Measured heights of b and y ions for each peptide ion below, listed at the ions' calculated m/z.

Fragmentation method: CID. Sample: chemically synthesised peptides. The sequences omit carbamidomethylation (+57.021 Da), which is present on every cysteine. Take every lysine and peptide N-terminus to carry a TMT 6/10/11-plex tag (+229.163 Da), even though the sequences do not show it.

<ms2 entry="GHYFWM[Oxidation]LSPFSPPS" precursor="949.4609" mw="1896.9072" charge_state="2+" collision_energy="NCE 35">
<MZ>300.155 387.187 424.251 534.256 587.314 590.794 631.309 634.310 682.837 718.341 734.382 756.371 799.887 806.369 831.425 848.413 896.940 920.462 978.460 1067.497 1164.539 1180.581 1267.613 1311.608 1474.671 1511.734 1598.766</MZ>
<I>539 120 30 130 50 70 400 240 30 100 110 160 300 60 50 240 260 330 20 130 40 310 999 10 10 280 999</I>
<ion>"y3" "y4" "b2" "y5" "b3" "b7^2+" "y6" "b8^2+" "b9^2+" "y7" "b4" "b10^2+" "b11^2+" "y13^2+" "y8" "b12^2+" "b13^2+" "b5" "y9" "b6" "y10" "b7" "b8" "y11" "y12" "b10" "b11"</ion>
</ms2>

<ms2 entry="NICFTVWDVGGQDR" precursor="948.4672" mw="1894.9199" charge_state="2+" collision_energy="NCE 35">
<MZ>344.213 373.675 457.297 475.226 516.249 532.247 617.328 631.316 720.322 746.343 764.396 865.444 932.422 964.512 1031.490 1132.538 1150.592 1265.619 1279.607 1364.687 1421.708 1439.637 1552.721 1721.815</MZ>
<I>162 27 122 27 27 108 122 999 13 203 149 122 243 216 81 162 108 756 122 135 54 149 67 122</I>
<ion>"b1" "y7^2+" "b2" "y4" "y9^2+" "y5" "b3" "y6" "y12^2+" "y7" "b4" "b5" "y8" "b6" "y9" "y10" "b7" "b8" "y11" "b9" "b10" "y12" "y13" "b13"</ion>
</ms2>

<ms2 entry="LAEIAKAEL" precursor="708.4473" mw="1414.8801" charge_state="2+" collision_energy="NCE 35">
<MZ>343.254 414.291 543.334 578.379 642.900 656.418 689.440 727.455 760.477 873.561 1002.603 1073.640</MZ>
<I>190 140 999 300 799 190 140 120 270 250 160 310</I>
<ion>"b1" "b2" "b3" "b7^2+" "b8^2+" "b4" "y4" "b5" "y5" "y6" "y7" "y8"</ion>
</ms2>